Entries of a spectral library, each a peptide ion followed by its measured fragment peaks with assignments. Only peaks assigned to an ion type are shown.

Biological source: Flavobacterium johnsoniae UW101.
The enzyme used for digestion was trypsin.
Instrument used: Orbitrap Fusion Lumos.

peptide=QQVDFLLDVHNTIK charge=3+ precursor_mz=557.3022
147.113	32	y1
187.107	8	VD-CO internal
215.103	11	VD internal
233.165	14	FL-CO internal
235.108	27	DF-CO internal
237.135	7	VH internal
239.114	14	b2-H2O
240.098	65	b2-NH3
252.110	6	HN internal
257.125	12	b2
260.197	11	y2
261.159	12	FL internal
263.103	32	DF internal
306.677	17	y5++
338.183	8	b3-H2O
339.166	10	b3-NH3
356.212	22	y6++
361.245	7	y3
362.171	15	VDF internal
376.187	21	DFL internal
413.724	16	y7++
453.210	22	b4-H2O
454.193	10	b4-NH3
470.268	20	y8++
475.255	7	VDFL internal
475.288	28	y4
526.809	20	y9++
551.297	13	prec-H2O+++
600.279	49	b5-H2O
612.347	46	y5
646.328	10	b11-H2O++
657.859	12	y11++
658.356	13	y11++ iso1
711.416	39	y6
713.362	47	b6-H2O
762.910	9	y13-NH3++
808.431	7	y7-H2O
809.422	8	y7-NH3
826.443	100	y7
922.502	9	y8-NH3
939.527	92	y8
941.472	26	b8-H2O
1052.611	24	y9
Posterior probability: 99%